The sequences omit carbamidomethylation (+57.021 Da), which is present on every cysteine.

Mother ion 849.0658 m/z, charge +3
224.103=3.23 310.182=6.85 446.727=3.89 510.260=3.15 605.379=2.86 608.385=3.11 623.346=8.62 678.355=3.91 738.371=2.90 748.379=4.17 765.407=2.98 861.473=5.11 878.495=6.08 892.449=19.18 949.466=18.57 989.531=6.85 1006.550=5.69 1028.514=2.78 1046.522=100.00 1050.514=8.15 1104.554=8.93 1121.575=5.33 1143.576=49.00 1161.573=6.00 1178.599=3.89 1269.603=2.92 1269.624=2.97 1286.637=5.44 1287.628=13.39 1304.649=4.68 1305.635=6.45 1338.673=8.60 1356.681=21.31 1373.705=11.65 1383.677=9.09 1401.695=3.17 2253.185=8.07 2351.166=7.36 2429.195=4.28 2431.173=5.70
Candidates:
- QLLHLCLQDGGS[Phospho]PPGPGDLAEER[Label:13C(6)] (very high, 99%)
Formula: C98[13C]6H168N31O39PS; Precursor error: -0.8 ppm; Protein's organism: Homo sapiens; Measured neutral mass: 2544.176 Da
Labelled peaks:
224.103=3.23(?) 310.182=6.85(y2) 446.727=3.89(y8²⁺) 510.260=3.15(y4) 605.379=2.86(b5) 608.385=3.11(?) 623.346=8.62(y5) 678.355=3.91(?) 738.371=2.90(y6) 748.379=4.17(b6-NH3) 765.407=2.98(b6) 861.473=5.11(b7-NH3) 878.495=6.08(b7) 892.449=19.18(y8) 949.466=18.57(y9) 989.531=6.85(b8-NH3) 1006.550=5.69(b8) 1028.514=2.78(y10-H2O) 1046.522=100.00(y10) 1050.514=8.15(?) 1104.554=8.93(b9-NH3) 1121.575=5.33(b9) 1143.576=49.00(y11) 1161.573=6.00(b10-NH3) 1178.599=3.89(b10) 1269.603=2.92(?) 1269.624=2.97(y13-H3PO4) 1286.637=5.44(?) 1287.628=13.39(?) 1304.649=4.68(b12-H3PO4) 1305.635=6.45(?) 1338.673=8.60(?) 1356.681=21.31(?) 1373.705=11.65(?) 1383.677=9.09(?) 1401.695=3.17(b13-H3PO4) 2253.185=8.07(?) 2351.166=7.36(?) 2429.195=4.28(?) 2431.173=5.70(?)

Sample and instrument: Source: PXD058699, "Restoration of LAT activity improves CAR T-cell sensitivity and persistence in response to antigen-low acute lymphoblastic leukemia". Taxonomy: Homo sapiens. The digestion used trypsin. The data come from Q Exactive HF-X. The software merged each recognised isotope cluster into one peak at charge 1.